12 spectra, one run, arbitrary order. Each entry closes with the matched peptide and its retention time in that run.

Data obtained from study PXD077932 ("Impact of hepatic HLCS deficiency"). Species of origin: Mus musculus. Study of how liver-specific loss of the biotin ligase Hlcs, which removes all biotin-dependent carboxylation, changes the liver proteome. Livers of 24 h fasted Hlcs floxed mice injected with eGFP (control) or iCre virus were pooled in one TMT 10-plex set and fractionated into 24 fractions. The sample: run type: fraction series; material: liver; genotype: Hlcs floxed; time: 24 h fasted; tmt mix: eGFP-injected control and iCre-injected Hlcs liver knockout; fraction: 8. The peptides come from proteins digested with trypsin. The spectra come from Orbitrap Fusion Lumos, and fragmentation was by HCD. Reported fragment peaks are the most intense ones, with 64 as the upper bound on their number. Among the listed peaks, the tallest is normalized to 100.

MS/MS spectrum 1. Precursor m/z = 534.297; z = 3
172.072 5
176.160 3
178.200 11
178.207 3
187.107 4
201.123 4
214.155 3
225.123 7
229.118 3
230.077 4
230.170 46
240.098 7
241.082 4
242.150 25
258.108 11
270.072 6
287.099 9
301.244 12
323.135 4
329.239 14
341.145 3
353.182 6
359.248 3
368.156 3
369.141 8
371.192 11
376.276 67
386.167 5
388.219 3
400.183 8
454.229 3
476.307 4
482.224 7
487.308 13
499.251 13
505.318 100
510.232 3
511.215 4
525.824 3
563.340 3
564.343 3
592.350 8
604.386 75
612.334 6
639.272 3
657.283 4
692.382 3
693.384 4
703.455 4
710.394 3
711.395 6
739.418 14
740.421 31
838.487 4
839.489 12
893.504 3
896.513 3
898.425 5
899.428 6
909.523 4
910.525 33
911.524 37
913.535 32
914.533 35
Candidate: LQEQLGNDVVEK[TMT6plex]
Confidence: near certain
What each peak is: 172.072 -> int(GN); 201.123 -> int(VE-28); 214.155 -> a2; 225.123 -> b2-17; 229.118 -> int(VE); 230.077 -> int(ND); 230.170 -> cleaved tag; 240.098 -> int(QE-18); 242.150 -> b2; 258.108 -> int(QE); 287.099 -> int(GND); 353.182 -> b3-18; 359.248 -> y1-17; 368.156 -> int(QEQ-18); 371.192 -> b3; 376.276 -> y1; 386.167 -> int(QEQ); 400.183 -> int(LGND); 482.224 -> b4-17; 487.308 -> y2-18; 499.251 -> b4; 505.318 -> y2; 604.386 -> y3; 612.334 -> b5; 703.455 -> y4; 898.425 -> b8
tR = 44.0 min

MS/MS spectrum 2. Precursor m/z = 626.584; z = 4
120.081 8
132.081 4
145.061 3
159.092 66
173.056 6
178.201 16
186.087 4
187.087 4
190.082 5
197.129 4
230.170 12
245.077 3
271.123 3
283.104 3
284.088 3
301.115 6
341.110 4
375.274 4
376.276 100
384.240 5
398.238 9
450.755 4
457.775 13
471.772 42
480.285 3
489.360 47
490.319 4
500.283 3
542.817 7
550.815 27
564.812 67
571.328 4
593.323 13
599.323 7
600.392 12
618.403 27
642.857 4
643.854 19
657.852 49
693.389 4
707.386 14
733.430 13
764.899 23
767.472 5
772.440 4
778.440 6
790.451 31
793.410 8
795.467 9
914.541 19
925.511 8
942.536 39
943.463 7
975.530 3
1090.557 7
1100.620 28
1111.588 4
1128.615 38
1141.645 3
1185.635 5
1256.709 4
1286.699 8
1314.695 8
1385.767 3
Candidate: [TMT6plex]-RGPSPAFWWVN[Deamidated]GQGDEIK[TMT6plex]
Confidence: near certain
What each peak is: 120.081 -> immonium F; 145.061 -> int(N[Deamidated]G-28); 159.092 -> immonium W; 173.056 -> int(N[Deamidated]G); 186.087 -> int(GQ); 230.170 -> cleaved tag; 245.077 -> int(DE); 301.115 -> int(N[Deamidated]GQ); 376.276 -> y1; 398.238 -> b6(2+); 450.755 -> y6-18(2+); 471.772 -> b7(2+); 489.360 -> y2; 564.812 -> b8(2+); 600.392 -> y3-18; 618.403 -> y3; 657.852 -> b9(2+); 707.386 -> b10(2+); 733.430 -> y4; 764.899 -> b11(2+); 767.472 -> a6; 772.440 -> y5-18; 778.440 -> b6-17; 790.451 -> y5; 793.410 -> b12(2+); 795.467 -> b6; 914.541 -> a7; 925.511 -> b7-17; 942.536 -> b7; 943.463 -> b15(2+); 975.530 -> y7; 1090.557 -> y8; 1100.620 -> a8; 1111.588 -> b8-17; 1128.615 -> b8; 1286.699 -> a9; 1314.695 -> b9
tR = 65.5 min

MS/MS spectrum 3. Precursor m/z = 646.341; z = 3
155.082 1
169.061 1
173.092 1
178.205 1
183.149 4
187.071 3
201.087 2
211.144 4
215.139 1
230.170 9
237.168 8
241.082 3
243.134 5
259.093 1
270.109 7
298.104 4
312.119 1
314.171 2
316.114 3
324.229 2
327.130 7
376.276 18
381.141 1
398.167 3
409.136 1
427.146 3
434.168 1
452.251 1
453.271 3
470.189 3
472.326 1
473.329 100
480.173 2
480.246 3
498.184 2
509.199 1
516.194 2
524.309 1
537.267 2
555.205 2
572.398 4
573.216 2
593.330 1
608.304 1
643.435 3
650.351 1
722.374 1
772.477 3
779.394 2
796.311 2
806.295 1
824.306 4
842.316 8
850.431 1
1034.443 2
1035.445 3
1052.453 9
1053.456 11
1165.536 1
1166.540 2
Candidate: EGEEAGPGDPLLEAVPK[TMT6plex]
Confidence: near certain
What each peak is: 155.082 -> int(GP); 169.061 -> b2-18; 173.092 -> int(EA-28); 183.149 -> int(PL-28); 187.071 -> b2; 201.087 -> int(EA); 211.144 -> int(PL); 215.139 -> int(LE-28); 230.170 -> cleaved tag; 237.168 -> y2(2+); 241.082 -> int(EE-18); 243.134 -> int(LE); 259.093 -> int(EE); 270.109 -> int(PGD); 298.104 -> b3-18; 314.171 -> int(LEA); 316.114 -> b3; 324.229 -> int(PLL); 327.130 -> int(GPGD); 376.276 -> y1; 427.146 -> b4-18; 453.271 -> int(PLLE); 473.329 -> y2; 480.246 -> int(PGDPL); 498.184 -> b5-18; 516.194 -> b5; 524.309 -> int(PLLEA); 555.205 -> b6-18; 572.398 -> y3; 573.216 -> b6; 593.330 -> int(PGDPLL); 643.435 -> y4; 772.477 -> y5; 824.306 -> b9-18; 842.316 -> b9; 1034.443 -> b11-18; 1035.445 -> b11-18 M+1; 1052.453 -> b11; 1053.456 -> b11 M+1; 1165.536 -> b12
tR = 60.5 min

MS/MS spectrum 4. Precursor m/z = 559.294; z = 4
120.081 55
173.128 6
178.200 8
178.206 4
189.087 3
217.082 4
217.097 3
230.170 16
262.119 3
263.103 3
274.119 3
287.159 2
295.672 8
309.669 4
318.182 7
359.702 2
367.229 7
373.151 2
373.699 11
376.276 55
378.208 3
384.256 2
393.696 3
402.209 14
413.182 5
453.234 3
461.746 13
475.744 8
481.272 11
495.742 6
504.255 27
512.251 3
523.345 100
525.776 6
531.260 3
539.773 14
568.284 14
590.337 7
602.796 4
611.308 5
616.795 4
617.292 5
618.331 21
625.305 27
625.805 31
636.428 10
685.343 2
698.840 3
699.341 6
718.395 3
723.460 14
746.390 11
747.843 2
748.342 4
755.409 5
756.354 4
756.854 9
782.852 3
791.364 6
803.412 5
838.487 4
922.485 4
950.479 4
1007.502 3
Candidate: [TMT6plex]-HNHQGFGAGNFN[Deamidated]SLFK[TMT6plex]
Confidence: near certain
What each peak is: 120.081 -> immonium F; 230.170 -> cleaved tag; 262.119 -> int(NF); 263.103 -> int(FN[Deamidated]); 309.669 -> b3(2+); 367.229 -> b1; 373.699 -> b4(2+); 376.276 -> y1; 393.696 -> b5-17(2+); 402.209 -> b5(2+); 475.744 -> b6(2+); 481.272 -> b2; 495.742 -> b7-17(2+); 504.255 -> b7(2+); 523.345 -> y2; 531.260 -> b8-17(2+); 539.773 -> b8(2+); 568.284 -> b9(2+); 590.337 -> a3; 616.795 -> b10-17(2+); 617.292 -> b10-17(2+) M+1; 618.331 -> b3; 625.305 -> b10(2+); 625.805 -> b10(2+) M+1; 636.428 -> y3; 698.840 -> b11(2+); 718.395 -> a4; 723.460 -> y4; 746.390 -> b4; 747.843 -> b12-17(2+); 756.354 -> b12(2+); 803.412 -> b5; 838.487 -> y5; 922.485 -> a6; 950.479 -> b6; 1007.502 -> b7
tR = 58.6 min

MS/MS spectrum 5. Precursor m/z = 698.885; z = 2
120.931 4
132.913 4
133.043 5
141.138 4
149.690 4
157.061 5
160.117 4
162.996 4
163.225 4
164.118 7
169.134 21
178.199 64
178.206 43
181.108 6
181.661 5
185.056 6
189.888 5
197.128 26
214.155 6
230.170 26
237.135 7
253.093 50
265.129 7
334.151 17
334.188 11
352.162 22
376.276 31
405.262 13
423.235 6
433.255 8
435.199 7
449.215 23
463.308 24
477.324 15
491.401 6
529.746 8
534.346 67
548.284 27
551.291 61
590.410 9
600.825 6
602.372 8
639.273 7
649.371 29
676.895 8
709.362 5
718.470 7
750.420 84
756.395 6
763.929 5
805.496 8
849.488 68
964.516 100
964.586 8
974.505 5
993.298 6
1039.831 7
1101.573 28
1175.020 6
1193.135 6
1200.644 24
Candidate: VPVHDVTDASK[TMT6plex]
Confidence: near certain
What each peak is: 169.134 -> a2; 197.128 -> b2; 230.170 -> cleaved tag; 237.135 -> int(VH); 253.093 -> int(HD); 334.188 -> int(PVH); 352.162 -> int(VHD); 376.276 -> y1; 405.262 -> a4; 433.255 -> b4; 449.215 -> int(PVHD); 463.308 -> y2; 534.346 -> y3; 548.284 -> b5; 551.291 -> y8(2+); 600.825 -> y9(2+); 649.371 -> y4; 750.420 -> y5; 849.488 -> y6; 964.516 -> y7; 1101.573 -> y8; 1200.644 -> y9
tR = 25.3 min

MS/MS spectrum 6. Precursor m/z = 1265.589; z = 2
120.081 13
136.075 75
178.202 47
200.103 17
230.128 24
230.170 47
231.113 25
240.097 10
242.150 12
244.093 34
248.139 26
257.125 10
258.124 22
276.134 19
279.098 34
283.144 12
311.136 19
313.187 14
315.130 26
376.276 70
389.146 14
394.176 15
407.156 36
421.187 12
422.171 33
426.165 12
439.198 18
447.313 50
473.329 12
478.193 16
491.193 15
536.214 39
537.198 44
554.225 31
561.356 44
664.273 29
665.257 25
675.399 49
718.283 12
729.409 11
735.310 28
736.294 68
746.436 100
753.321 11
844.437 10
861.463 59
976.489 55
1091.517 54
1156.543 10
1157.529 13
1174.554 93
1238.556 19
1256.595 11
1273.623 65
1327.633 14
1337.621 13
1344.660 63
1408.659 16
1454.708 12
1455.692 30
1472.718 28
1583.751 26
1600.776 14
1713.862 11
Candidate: QFYDQALQQAVM[Oxidation]DDDANNAK[TMT6plex]
Confidence: near certain
What each peak is: 120.081 -> immonium F; 136.075 -> immonium Y; 200.103 -> int(QA); 230.170 -> cleaved tag; 242.150 -> int(LQ); 244.093 -> int(DQ); 248.139 -> a2; 257.125 -> int(QQ); 258.124 -> b2-18; 276.134 -> b2; 279.098 -> int(YD); 313.187 -> int(QAL); 315.130 -> int(DQA); 376.276 -> y1; 407.156 -> int(YDQ); 421.187 -> b3-18; 422.171 -> b3-17; 426.165 -> int(FYD); 439.198 -> b3; 447.313 -> y2; 478.193 -> int(YDQA); 536.214 -> b4-18; 537.198 -> b4-17; 554.225 -> b4; 561.356 -> y3; 664.273 -> b5-18; 665.257 -> b5-17; 675.399 -> y4; 729.409 -> y5-17; 735.310 -> b6-18; 736.294 -> b6-17; 746.436 -> y5; 753.321 -> b6; 844.437 -> y6-17; 861.463 -> y6; 976.489 -> y7; 1091.517 -> y8; 1174.554 -> y9-64; 1238.556 -> y9; 1256.595 -> precursor-18(2+); 1273.623 -> y10-64; 1337.621 -> y10; 1344.660 -> y11-64; 1408.659 -> y11; 1472.718 -> y12-64; 1600.776 -> y13-64; 1713.862 -> y14-64
tR = 59.1 min

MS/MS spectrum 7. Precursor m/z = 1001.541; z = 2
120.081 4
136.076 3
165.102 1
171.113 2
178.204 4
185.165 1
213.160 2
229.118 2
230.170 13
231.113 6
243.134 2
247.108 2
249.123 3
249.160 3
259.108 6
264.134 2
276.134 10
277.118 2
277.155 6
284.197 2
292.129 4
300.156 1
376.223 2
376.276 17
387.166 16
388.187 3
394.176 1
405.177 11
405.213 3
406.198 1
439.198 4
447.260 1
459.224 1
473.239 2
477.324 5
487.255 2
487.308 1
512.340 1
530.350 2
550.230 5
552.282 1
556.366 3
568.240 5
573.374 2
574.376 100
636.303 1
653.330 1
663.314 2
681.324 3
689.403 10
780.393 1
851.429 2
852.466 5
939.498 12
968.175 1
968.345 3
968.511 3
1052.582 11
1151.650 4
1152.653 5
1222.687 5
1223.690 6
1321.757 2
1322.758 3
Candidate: EFQYLVAVLSYDPTK[TMT6plex]
Confidence: near certain
What each peak is: 120.081 -> immonium F; 136.076 -> immonium Y; 171.113 -> int(VA); 185.165 -> int(LV-28); 213.160 -> int(LV); 230.170 -> cleaved tag; 249.123 -> a2; 249.160 -> int(YL-28); 259.108 -> b2-18; 264.134 -> int(QY-28); 276.134 -> int(FQ); 277.118 -> b2; 277.155 -> int(YL); 284.197 -> int(LVA); 292.129 -> int(QY); 376.223 -> int(YLV); 376.276 -> y1; 387.166 -> b3-18; 405.177 -> b3; 405.213 -> int(QYL); 439.198 -> int(FQY); 447.260 -> int(YLVA); 477.324 -> y2; 550.230 -> b4-18; 552.282 -> int(FQYL); 556.366 -> y3-18; 568.240 -> b4; 574.376 -> y3; 653.330 -> a5; 663.314 -> b5-18; 681.324 -> b5; 689.403 -> y4; 780.393 -> b6; 851.429 -> b7; 852.466 -> y5; 939.498 -> y6; 1052.582 -> y7; 1151.650 -> y8; 1152.653 -> y8 M+1; 1222.687 -> y9; 1223.690 -> y9 M+1; 1321.757 -> y10
tR = 74.3 min

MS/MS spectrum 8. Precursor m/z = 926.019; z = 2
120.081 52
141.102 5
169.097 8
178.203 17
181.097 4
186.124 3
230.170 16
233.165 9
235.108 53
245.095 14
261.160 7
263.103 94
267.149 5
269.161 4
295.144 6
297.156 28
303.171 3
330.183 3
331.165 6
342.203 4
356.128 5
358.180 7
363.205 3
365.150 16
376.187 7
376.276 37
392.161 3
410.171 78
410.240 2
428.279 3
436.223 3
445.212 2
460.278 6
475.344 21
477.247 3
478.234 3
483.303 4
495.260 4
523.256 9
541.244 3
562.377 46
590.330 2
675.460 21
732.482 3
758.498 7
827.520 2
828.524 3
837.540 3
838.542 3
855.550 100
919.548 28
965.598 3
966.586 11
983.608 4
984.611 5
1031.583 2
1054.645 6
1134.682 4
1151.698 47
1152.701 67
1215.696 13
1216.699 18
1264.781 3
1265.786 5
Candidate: DFFLLPAQPM[Oxidation]ISVK[TMT6plex]
Confidence: very likely
What each peak is: 120.081 -> immonium F; 141.102 -> int(PA-28); 169.097 -> int(PA); 230.170 -> cleaved tag; 233.165 -> int(FL-28); 235.108 -> a2; 245.095 -> b2-18; 261.160 -> int(FL); 263.103 -> b2; 267.149 -> int(FF-28); 295.144 -> int(FF); 297.156 -> int(PAQ); 358.180 -> int(PM[Oxidation]I); 376.276 -> y1; 392.161 -> b3-18; 410.171 -> b3; 410.240 -> int(LPAQ); 445.212 -> int(PM[Oxidation]IS); 475.344 -> y2; 495.260 -> a4; 523.256 -> b4; 541.244 -> int(PAQPM[Oxidation]); 562.377 -> y3; 675.460 -> y4; 758.498 -> y5-64; 855.550 -> y6-64; 919.548 -> y6; 983.608 -> y7-64; 1054.645 -> y8-64; 1151.698 -> y9-64; 1152.701 -> y9-64 M+1; 1215.696 -> y9; 1216.699 -> y9 M+1; 1264.781 -> y10-64
tR = 71.1 min

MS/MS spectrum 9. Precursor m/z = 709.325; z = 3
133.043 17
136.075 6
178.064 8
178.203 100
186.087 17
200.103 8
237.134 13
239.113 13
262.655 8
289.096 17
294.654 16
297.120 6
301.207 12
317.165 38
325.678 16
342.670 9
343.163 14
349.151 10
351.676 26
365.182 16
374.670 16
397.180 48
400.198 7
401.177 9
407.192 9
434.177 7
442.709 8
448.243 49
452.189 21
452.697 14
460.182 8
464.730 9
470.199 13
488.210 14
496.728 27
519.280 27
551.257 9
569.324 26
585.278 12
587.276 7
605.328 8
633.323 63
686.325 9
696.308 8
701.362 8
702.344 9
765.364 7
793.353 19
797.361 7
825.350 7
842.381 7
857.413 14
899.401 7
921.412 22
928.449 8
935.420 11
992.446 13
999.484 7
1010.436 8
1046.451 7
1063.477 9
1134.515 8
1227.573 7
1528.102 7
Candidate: [TMT6plex]-AM[Oxidation]ANC[Carbamidomethyl]QAAQGQYVHTGSS
Confidence: near certain
What each peak is: 133.043 -> immonium C(cam); 136.075 -> immonium Y; 301.207 -> b1; 349.151 -> int(GQY); 400.198 -> int(YVH); 448.243 -> b2; 470.199 -> y5-18; 488.210 -> y5; 519.280 -> b3; 569.324 -> b4-64; 587.276 -> y6; 605.328 -> a4; 633.323 -> b4; 793.353 -> b5; 857.413 -> b6-64; 921.412 -> b6; 928.449 -> b7-64; 935.420 -> y9; 992.446 -> b7; 999.484 -> b8-64; 1046.451 -> b8-17; 1063.477 -> b8; 1134.515 -> y11
tR = 24.3 min

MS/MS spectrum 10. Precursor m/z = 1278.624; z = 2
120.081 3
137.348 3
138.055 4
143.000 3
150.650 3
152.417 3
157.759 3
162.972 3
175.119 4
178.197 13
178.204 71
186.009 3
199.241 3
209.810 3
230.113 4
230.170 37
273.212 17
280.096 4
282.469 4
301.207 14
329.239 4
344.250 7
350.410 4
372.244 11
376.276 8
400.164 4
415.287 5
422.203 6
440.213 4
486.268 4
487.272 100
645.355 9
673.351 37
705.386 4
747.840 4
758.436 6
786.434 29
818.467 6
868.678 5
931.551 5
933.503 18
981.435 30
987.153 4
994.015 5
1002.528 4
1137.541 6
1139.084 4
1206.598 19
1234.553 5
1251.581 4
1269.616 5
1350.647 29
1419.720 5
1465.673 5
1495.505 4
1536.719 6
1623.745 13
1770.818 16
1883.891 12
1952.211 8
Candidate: [TMT6plex]-AADWLFSADVNRPPGSTVYTC[Carbamidomethyl]
Confidence: near certain
What each peak is: 120.081 -> immonium F; 230.170 -> cleaved tag; 273.212 -> a1; 280.096 -> y2; 301.207 -> b1; 344.250 -> a2; 372.244 -> b2; 440.213 -> int(PPGST); 487.272 -> b3; 645.355 -> a4; 673.351 -> b4; 758.436 -> a5; 786.434 -> b5; 933.503 -> b6; 981.435 -> y9; 1002.528 -> b7-18; 1137.541 -> y10; 1139.084 -> b19(2+); 1206.598 -> b9; 1234.553 -> y11-17; 1251.581 -> y11; 1269.616 -> precursor-18(2+); 1350.647 -> y12; 1419.720 -> b11; 1465.673 -> y13; 1536.719 -> y14; 1623.745 -> y15; 1770.818 -> y16; 1883.891 -> y17
tR = 69.1 min

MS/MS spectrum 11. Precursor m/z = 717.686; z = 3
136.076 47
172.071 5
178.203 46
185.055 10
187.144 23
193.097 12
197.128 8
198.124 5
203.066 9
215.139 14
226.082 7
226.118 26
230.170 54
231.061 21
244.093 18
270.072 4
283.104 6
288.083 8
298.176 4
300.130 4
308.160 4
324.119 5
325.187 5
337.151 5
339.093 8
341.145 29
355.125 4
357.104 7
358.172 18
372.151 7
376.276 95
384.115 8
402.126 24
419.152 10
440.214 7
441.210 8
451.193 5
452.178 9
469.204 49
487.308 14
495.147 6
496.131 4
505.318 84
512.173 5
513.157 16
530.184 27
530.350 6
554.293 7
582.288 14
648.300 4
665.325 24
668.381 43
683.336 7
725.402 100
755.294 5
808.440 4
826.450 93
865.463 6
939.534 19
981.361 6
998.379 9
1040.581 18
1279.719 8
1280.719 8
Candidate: DDGNQPQDQITITGYEK[TMT6plex]
Confidence: near certain
What each peak is: 136.076 -> immonium Y; 172.071 -> int(GN); 187.144 -> int(IT-28); 197.128 -> int(IT-18); 198.124 -> int(QP-28); 203.066 -> a2; 215.139 -> int(IT); 226.118 -> int(QP); 230.170 -> cleaved tag; 231.061 -> b2; 244.093 -> int(QD); 270.072 -> b3-18; 288.083 -> b3; 300.130 -> int(GNQ); 341.145 -> int(PQD); 372.151 -> int(QDQ); 376.276 -> y1; 384.115 -> b4-18; 402.126 -> b4; 469.204 -> int(QPQD); 487.308 -> y2-18; 505.318 -> y2; 512.173 -> b5-18; 513.157 -> b5-17; 530.184 -> b5; 582.288 -> int(PQDQI); 668.381 -> y3; 683.336 -> int(PQDQIT); 725.402 -> y4; 755.294 -> b7; 808.440 -> y5-18; 826.450 -> y5; 939.534 -> y6; 981.361 -> b9-17; 998.379 -> b9; 1040.581 -> y7
tR = 54.7 min

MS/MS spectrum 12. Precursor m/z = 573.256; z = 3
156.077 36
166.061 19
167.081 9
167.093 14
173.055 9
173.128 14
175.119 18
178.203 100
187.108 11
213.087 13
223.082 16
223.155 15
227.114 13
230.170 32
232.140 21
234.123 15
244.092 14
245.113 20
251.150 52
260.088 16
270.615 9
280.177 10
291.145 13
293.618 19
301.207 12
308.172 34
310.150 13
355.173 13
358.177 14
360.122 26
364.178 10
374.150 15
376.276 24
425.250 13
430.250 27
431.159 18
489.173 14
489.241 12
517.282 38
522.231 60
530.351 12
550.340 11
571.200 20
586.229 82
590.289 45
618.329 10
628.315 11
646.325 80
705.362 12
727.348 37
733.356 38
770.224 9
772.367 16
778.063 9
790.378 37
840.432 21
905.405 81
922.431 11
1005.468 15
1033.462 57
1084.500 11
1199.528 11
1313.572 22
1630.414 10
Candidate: [TMT6plex]-AESESGDQVPDM[Oxidation]AH
Confidence: near certain
What each peak is: 156.077 -> y1; 227.114 -> y2; 230.170 -> cleaved tag; 260.088 -> int(SGD); 293.618 -> y5(2+); 301.207 -> b1; 310.150 -> y3-64; 360.122 -> int(PDM[Oxidation]); 374.150 -> y3; 430.250 -> b2; 431.159 -> int(PDM[Oxidation]A); 489.173 -> y4; 517.282 -> b3; 522.231 -> y5-64; 586.229 -> y5; 618.329 -> a4; 628.315 -> b4-18; 646.325 -> b4; 705.362 -> a5; 733.356 -> b5; 772.367 -> b6-18; 790.378 -> b6; 905.405 -> b7; 1005.468 -> a8; 1033.462 -> b8
tR = 24.5 min